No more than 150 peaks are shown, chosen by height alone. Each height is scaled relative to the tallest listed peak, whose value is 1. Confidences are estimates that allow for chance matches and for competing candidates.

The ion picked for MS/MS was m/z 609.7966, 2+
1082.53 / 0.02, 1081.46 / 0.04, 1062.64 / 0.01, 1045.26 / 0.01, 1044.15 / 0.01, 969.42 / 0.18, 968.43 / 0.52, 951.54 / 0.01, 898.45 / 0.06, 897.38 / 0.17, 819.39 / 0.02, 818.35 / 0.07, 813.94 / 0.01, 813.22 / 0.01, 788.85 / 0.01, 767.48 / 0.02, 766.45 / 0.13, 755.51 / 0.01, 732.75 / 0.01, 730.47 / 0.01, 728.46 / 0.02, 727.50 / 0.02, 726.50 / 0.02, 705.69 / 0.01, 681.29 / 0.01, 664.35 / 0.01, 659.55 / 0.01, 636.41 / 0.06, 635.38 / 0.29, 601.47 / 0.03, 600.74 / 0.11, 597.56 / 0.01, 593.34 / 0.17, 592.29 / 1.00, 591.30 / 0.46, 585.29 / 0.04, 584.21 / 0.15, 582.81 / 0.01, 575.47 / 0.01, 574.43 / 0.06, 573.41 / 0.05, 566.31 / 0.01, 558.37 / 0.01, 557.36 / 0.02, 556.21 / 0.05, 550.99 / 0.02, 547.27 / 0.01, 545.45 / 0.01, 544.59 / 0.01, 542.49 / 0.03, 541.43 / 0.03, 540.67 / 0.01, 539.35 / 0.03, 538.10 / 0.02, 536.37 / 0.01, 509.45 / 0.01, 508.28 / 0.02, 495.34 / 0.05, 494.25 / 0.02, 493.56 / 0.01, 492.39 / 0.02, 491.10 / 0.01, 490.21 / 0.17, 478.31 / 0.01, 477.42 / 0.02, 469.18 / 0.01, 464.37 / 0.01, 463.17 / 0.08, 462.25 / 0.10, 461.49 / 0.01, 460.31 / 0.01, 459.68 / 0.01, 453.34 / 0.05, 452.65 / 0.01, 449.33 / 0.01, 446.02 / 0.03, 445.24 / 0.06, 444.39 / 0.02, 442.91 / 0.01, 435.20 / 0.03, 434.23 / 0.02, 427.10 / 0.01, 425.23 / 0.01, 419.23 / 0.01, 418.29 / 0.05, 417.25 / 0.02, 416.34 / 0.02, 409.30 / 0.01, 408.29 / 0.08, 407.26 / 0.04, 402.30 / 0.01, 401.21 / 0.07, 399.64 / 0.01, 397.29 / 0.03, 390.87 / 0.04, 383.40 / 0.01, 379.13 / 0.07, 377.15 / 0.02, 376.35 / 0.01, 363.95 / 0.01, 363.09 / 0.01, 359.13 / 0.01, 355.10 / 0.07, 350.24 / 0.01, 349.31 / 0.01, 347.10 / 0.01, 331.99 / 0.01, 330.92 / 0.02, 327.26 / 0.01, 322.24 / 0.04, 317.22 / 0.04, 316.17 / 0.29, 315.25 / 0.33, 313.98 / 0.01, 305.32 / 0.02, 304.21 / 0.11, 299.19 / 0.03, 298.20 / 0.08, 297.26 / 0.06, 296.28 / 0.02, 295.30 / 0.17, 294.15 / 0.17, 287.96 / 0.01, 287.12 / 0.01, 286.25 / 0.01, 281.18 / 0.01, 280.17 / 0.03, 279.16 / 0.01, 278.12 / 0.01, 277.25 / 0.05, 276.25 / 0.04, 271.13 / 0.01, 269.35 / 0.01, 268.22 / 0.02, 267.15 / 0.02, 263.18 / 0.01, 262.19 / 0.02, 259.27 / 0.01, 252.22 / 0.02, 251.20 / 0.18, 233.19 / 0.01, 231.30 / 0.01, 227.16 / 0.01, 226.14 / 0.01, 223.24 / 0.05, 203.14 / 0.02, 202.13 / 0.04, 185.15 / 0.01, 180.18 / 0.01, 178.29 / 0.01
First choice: HLAMMPHPER
Confidence: almost certain
Modified residues: none
Formula: C52H83N17O13S2
Precursor error: -0.9 ppm
Explained intensity: 34%
Bond coverage: 6 of 9
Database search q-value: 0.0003
Measured neutral mass: 1217.579 Da
Fragment matches: y3 = 401.21 | y5 = 635.38 | y6 = 766.45 | y7 = 897.38 | y8 = 968.43 | y9 = 1081.46 | b2 = 251.20 | b3 = 322.24 | b4 = 453.34 | b5 = 584.21 | b7 = 818.35 | b4-H2O = 435.20 | a2 = 223.24 | a3 = 294.15 | b3-H2O or y2 = 304.21 | precursor-H2O++ = 600.74 | y3 M+1 = 402.30 | b5 M+1 = 585.29 | y5 M+1 = 636.41 | y6 M+1 = 767.48 | b7 M+1 = 819.39 | y7 M+1 = 898.45 | y8 M+1 = 969.42 | y9 M+1 = 1082.53

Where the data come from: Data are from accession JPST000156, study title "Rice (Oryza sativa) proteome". Organism: Oryza sativa. Sample details: material: undifferentiated cultured cells; extract: tryptic digest. For digestion, trypsin was used. The data come from LTQ Orbitrap. Fragment m/z values are accurate only to about 0.5.